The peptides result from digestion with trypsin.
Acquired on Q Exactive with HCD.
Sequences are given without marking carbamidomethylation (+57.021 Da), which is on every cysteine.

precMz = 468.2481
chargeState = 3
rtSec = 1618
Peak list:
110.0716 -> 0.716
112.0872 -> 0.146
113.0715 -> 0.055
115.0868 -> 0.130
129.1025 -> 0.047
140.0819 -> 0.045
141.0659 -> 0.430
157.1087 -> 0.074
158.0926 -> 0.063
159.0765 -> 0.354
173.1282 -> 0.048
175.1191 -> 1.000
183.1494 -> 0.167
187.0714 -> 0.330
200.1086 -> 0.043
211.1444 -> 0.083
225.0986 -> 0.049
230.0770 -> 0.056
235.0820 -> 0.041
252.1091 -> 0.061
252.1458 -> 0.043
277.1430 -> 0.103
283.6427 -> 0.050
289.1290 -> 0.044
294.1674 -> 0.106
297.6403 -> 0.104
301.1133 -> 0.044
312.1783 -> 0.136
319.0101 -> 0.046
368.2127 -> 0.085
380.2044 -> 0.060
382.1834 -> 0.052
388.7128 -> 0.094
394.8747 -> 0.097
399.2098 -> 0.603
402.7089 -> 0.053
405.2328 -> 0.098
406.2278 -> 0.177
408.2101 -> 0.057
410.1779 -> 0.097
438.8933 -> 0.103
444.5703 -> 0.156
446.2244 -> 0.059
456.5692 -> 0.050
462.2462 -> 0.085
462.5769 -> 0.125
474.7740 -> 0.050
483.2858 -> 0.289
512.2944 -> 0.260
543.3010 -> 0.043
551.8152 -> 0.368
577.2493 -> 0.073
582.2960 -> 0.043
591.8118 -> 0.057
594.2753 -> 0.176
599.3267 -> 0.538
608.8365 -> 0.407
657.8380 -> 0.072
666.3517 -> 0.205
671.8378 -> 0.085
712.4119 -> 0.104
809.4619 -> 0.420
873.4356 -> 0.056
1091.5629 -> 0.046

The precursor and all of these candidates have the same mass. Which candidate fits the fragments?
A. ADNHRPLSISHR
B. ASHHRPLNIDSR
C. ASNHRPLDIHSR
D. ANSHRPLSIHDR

A; ADNHRPLSISHR.

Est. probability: 0.99
Annotated peaks: 110.07 imm(H), 112.09 imm(R-NH3), 157.11 y1-H2O, 158.09 y1-NH3, 159.08 a2, 175.12 y1, 183.15 PL-CO internal, 187.07 b2, 200.11 y3++, 211.14 PL internal, 225.10 SH internal, 230.08 DN internal, 252.11 NH internal, 289.13 b5-NH3++, 294.17 y2-H2O, 297.64 b5++, 301.11 b3, 312.18 y2, 368.21 y9+++, 382.18 y3-NH3, 399.21 y3, 402.71 b7++, 405.23 y7++, 406.23 y10+++, 408.21 NHR internal, 444.57 y11+++, 446.22 b8++, 462.25 prec-H2O+++, 462.58 prec-NH3+++, 474.77 y8-NH3++, 483.29 y8++, 512.29 y4, 543.30 y9-NH3++, 551.82 y9++, 577.25 b5-NH3, 582.30 y5-NH3, 594.28 b5, 599.33 y5, 608.84 y10++, 657.84 y11-NH3++, 666.35 y11++, 712.41 y6, 809.46 y7, 873.44 b8-H2O, 1091.56 b10